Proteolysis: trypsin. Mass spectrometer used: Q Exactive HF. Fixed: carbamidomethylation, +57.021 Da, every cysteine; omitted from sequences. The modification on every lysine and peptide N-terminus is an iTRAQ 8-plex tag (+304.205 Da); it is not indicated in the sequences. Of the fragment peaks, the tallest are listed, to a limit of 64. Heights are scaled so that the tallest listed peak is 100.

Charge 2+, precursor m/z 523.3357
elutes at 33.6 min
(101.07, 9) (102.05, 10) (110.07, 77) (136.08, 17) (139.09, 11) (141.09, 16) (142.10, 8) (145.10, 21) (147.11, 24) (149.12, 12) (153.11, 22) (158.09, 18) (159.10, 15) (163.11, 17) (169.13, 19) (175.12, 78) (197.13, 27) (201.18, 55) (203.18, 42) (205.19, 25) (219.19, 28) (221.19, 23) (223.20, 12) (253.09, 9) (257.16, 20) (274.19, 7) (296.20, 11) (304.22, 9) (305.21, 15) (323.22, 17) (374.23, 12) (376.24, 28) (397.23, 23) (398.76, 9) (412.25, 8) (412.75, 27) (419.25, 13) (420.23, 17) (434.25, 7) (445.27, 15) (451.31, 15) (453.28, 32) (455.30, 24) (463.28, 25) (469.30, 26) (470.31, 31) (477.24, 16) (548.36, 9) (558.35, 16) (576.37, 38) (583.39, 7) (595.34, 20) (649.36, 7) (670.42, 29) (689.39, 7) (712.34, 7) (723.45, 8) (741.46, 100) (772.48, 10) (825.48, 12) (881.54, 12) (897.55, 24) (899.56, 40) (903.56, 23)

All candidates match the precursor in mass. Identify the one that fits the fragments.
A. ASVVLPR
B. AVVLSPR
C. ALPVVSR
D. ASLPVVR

D
Series b and y, matched ions: 5 for A, 3 for B, 3 for C and 9 for D.

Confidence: 95%
Fragment ions:
m/z 158.09: y1-NH3
m/z 175.12: y1
m/z 257.16: y2-NH3
m/z 274.19: y2
m/z 296.20: internal PVV
m/z 376.24: b1
m/z 445.27: b2-H2O
m/z 453.28: y4-NH3
m/z 463.28: b2
m/z 470.31: y4
m/z 548.36: a3
m/z 558.35: b3-H2O
m/z 576.37: b3
m/z 583.39: y5
m/z 670.42: y6
m/z 772.48: b5